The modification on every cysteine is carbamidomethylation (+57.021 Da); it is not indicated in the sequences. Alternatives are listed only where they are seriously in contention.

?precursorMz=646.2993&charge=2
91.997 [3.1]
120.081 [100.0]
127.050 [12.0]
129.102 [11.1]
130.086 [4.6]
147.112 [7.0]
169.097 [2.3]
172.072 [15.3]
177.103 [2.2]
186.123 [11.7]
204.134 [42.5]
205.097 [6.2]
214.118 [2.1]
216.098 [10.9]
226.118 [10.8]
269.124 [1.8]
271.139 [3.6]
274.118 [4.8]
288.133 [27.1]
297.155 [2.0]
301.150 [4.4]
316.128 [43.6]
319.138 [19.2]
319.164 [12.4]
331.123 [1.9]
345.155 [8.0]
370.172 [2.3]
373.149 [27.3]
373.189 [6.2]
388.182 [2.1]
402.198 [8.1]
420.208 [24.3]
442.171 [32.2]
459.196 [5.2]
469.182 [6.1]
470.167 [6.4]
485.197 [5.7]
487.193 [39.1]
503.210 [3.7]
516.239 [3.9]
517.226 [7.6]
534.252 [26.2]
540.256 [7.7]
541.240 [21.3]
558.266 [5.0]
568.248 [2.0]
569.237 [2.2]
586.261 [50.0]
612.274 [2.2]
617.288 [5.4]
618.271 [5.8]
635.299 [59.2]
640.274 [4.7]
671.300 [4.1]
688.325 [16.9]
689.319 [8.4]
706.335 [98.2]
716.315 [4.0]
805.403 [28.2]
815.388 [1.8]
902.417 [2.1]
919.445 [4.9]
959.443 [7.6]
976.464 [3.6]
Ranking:
  [Ammonia-loss]-QGFGNVATNTDGK, high, 99%
Modifications: ammonia loss on the N-terminus
Calculated mass: 1290.5840 Da
Precursor mass error: +0.0 ppm
Explained intensity: 86%
Backbone bonds with an ion: 10 of 12
Stretches of unproven order: Q1-F3
Assignments: 120.081 = immonium F, 129.102 = y1-H2O, 130.086 = y1-NH3, 147.112 = y1, 172.072 = int(GN), 177.103 = int(GF-CO), 186.123 = y2-H2O, 204.134 = y2, 205.097 = int(GF), 214.118 = int(NV), 216.098 = int(TN), 271.139 = int(GNV), 288.133 = a3, 301.150 = y3-H2O, 316.128 = b3, 319.138 = int(FGN), 319.164 = y3, 331.123 = int(NTD), 345.155 = y7-NH3++, 373.149 = b4, 388.182 = int(ATNT), 402.198 = y4-H2O, 420.208 = y4, 459.196 = a5, 469.182 = b5-H2O, 470.167 = b5-NH3, 487.193 = b5, 516.239 = y5-H2O, 517.226 = y5-NH3, 534.252 = y5, 558.266 = a6, 568.248 = b6-H2O, 569.237 = b6-NH3, 586.261 = b6, 617.288 = y6-H2O, 618.271 = y6-NH3, 635.299 = y6, 640.274 = b7-NH3, 688.325 = y7-H2O, 689.319 = y7-H2O iso1, 706.335 = y7, 805.403 = y8, 902.417 = y9-NH3, 919.445 = y9, 959.443 = y10-NH3, 976.464 = y10

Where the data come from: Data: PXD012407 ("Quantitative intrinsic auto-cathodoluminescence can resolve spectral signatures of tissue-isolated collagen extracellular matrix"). The mass spectrometer used for acquisition was Q Exactive.